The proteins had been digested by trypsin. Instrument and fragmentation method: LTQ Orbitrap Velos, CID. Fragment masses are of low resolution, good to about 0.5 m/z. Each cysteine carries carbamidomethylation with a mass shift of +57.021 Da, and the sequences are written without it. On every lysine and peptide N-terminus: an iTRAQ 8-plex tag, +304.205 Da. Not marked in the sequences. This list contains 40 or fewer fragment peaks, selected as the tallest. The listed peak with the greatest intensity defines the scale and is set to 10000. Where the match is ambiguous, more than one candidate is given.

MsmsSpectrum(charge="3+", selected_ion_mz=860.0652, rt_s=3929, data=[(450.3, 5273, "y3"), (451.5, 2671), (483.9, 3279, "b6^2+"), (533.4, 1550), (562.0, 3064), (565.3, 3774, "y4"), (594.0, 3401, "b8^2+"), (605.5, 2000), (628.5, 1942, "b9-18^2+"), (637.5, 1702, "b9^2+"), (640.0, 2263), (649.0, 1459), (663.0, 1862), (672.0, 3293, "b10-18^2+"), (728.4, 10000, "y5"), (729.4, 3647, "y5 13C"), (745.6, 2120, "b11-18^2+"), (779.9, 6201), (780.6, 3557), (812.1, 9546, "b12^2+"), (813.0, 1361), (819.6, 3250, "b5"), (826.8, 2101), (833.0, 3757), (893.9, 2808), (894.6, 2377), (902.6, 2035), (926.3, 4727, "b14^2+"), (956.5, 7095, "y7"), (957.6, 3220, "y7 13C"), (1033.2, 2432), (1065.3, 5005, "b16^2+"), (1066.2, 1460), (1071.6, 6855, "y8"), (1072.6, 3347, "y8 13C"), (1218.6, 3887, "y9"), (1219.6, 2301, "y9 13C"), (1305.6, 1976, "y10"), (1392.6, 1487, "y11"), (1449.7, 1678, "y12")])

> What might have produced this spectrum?
RSAAEM[+15.9949]YGSSFDLDYDFQR
Estimated probability: 99%
Lower-ranked matches: nothing close

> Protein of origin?
Heterogeneous nuclear ribonucleoprotein C (Hnrnpc, G3V9R8, Rattus norvegicus), residues 99 to 117.

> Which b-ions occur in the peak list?
b5, b6, b8, b9, b12, b14 and b16.